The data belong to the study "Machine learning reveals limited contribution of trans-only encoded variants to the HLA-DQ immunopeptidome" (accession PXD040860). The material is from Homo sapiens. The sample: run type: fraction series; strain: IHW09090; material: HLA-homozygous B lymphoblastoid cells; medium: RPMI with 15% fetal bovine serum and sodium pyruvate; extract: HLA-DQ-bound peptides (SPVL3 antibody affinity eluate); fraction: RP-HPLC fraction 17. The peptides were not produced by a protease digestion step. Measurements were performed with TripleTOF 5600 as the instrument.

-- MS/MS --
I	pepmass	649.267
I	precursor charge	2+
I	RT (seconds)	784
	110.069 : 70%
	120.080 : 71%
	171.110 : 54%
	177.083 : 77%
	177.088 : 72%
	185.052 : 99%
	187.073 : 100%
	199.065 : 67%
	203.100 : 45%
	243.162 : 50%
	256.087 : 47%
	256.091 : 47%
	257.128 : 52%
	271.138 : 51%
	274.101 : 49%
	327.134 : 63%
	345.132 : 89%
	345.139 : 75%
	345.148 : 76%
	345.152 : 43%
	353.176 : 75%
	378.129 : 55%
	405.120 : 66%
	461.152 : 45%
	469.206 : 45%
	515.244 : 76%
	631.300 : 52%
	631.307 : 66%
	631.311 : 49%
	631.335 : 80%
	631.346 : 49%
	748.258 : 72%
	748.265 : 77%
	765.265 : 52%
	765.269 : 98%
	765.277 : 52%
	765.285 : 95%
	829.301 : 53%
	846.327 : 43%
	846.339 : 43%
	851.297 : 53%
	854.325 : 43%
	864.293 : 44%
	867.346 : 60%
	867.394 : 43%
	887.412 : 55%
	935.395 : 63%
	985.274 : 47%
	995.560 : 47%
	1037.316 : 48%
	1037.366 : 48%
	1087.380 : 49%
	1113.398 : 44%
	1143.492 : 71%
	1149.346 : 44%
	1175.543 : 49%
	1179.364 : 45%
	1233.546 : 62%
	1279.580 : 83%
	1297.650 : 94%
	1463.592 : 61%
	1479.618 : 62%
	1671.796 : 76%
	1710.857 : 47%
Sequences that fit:
  DDFDSNAVAGESA	high, 90%
Modified residues: none | Elemental formula: C52H76N14O25 | Calculated monoisotopic mass: 1296.5106 Da | Organism: Homo sapiens | Observed mass: 1296.519 Da
Fragment ions: 120.08 (F immonium) | 177.09 (y2) | 345.14 (y4-18) | 378.13 (b3) | 515.24 (y6-18) | 765.27 (b7) | 846.33 (b8-18)